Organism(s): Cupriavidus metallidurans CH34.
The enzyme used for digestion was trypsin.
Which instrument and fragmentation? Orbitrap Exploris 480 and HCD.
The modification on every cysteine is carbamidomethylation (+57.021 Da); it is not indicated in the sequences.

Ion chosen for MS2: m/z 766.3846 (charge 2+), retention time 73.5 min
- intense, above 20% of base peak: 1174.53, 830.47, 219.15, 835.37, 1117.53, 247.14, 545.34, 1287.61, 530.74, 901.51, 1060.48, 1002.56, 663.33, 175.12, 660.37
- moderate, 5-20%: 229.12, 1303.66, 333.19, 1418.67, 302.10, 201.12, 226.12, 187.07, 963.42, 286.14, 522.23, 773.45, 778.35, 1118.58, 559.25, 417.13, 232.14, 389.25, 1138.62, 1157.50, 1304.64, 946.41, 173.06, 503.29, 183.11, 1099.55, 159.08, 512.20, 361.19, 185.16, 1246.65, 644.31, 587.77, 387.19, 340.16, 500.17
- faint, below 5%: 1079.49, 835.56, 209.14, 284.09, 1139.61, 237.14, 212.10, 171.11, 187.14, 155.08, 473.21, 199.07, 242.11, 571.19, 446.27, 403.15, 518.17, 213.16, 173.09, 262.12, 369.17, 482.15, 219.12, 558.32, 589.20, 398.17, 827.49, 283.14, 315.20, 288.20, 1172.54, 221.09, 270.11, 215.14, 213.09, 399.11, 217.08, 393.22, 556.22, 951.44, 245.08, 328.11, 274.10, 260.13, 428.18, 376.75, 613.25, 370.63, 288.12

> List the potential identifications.
IDGEDTAGLDGVTLR (prob. 0.99)

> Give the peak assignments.
175.12,y1
201.12,a2
229.12,b2
270.11,DTA-H2O internal
284.09,DGE-H2O internal
286.14,b3
288.12,DTA internal
288.20,y2
302.10,DGE internal
389.25,y3
417.13,DGED internal
512.20,b5-H2O
545.34,y5
613.25,b6-H2O
660.37,y6
773.45,y7
830.47,y8
901.51,y9
1002.56,y10
1303.66,y13
1418.67,y14
Likely interfering peptide: FVIGGPQGDCGLTGR (2+, m/z 767.38): y2 232.14, b2 247.14, y3 333.19, y4 446.27, y5 503.29, y6 663.33, y7 778.35, y8 835.37, y10 1060.48, y12 1174.53, y13 1287.61